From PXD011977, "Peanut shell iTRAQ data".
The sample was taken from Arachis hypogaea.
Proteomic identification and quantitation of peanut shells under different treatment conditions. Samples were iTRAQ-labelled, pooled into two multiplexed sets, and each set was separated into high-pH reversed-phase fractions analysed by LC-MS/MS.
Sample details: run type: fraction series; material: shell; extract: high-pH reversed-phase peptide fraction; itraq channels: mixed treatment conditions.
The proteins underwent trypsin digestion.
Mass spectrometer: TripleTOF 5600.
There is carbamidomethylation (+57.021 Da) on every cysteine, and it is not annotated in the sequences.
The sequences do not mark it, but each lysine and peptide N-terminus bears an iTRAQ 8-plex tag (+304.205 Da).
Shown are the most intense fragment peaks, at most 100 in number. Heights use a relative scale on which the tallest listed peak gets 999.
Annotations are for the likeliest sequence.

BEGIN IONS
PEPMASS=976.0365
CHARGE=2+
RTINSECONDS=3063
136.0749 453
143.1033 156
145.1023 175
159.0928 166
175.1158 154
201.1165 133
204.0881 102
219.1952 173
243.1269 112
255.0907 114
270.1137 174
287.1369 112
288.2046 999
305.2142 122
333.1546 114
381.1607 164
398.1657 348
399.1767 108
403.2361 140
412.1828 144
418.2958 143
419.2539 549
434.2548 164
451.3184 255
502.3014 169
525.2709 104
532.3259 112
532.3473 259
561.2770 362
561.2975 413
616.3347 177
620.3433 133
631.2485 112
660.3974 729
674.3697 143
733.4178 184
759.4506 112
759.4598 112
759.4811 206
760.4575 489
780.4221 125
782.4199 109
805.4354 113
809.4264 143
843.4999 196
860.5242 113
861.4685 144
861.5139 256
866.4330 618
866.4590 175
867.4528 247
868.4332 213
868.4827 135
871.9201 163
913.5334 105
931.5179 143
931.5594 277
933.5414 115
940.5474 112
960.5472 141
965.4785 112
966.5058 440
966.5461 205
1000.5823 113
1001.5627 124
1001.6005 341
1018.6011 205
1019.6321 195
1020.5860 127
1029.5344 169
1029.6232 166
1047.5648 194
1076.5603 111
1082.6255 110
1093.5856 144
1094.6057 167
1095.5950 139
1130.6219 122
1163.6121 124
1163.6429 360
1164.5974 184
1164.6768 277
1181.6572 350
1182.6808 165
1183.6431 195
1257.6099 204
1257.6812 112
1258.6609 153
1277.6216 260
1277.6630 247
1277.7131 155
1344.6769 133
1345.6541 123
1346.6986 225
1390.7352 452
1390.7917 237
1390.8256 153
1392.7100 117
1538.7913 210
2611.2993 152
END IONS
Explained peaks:
- y6, 561.2975
- y7 +L, 674.3697
- b1 +E, 434.2548
- b2 +W, 620.3433
- b3 +L, 733.4178
- b4 +Q, 861.4685
- b6 +SV, 1047.5648
- b8 +TE, 1277.6630
- b9 +L, 1390.7352
- b7-H2O, 1130.6219
- imm. W, 159.0928
- whole tag, 305.2142
Top hit: EWLQSVTELPSSSAL
Estimated probability: 90%
Modifications: only the fixed ones
Elemental formula: C80[13C]7H139N20[15N]O29
Monoisotopic mass: 1950.0253 Da
Precursor error: +17.0 ppm
Share of listed intensity explained: 12%
Backbone bonds with an ion: 7 of 14
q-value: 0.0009
Apparently also in the isolation window: NLQVTASYPDGQSYQVSYNVDLR [z=3] - y2 288.2046, y5 616.3347, b3 660.3974, b4 759.4598, y7 866.4330